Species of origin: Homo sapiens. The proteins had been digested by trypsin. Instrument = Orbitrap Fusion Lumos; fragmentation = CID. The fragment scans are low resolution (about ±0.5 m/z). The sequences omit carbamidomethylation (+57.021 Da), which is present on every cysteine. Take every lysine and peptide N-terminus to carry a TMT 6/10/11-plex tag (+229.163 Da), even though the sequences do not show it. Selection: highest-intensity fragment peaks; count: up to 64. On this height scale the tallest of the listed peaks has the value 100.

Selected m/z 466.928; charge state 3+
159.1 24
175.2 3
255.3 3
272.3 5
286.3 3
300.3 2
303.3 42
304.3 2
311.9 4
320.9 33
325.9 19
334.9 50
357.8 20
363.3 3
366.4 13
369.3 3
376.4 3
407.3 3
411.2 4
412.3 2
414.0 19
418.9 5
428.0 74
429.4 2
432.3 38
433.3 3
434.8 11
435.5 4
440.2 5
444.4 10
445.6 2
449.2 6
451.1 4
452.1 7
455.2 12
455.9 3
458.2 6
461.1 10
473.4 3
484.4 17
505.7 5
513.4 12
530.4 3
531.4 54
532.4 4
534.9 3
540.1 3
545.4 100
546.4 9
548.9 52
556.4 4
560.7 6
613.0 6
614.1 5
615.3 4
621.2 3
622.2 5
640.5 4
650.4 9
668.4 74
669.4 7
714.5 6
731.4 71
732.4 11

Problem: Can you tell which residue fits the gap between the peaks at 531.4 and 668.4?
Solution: A difference of 137.0 is observed; it matches histidine (H), residue mass 137.1.

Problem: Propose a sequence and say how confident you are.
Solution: TLSHWIEQR [0.99]

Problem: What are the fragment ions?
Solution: [(545.4, "y4"), (428.0, "b5++"), (668.4, "b4"), (731.4, "y5"), (531.4, "b3"), (548.9, "b7++"), (334.9, "b4++"), (303.3, "y2 or a1"), (432.3, "y3"), (159.1, "imm(W)"), (325.9, "b4-H2O++"), (484.4, "b6++"), (366.4, "y5++"), (513.4, "b3-H2O"), (732.4, "y5 isotope"), (434.8, "y6++"), (444.4, "b2"), (461.1, "precursor-H2O+++"), (546.4, "y4 isotope"), (650.4, "b4-H2O"), (669.4, "b4 isotope"), (613.0, "b8++"), (532.4, "b3 isotope"), (534.9, "y8++"), (286.3, "y2-NH3"), (433.3, "y3 isotope"), (175.2, "y1")]

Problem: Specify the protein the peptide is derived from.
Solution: Transport and Golgi organization protein 6 homolog (TANGO6, Q9C0B7), residues 860 to 868.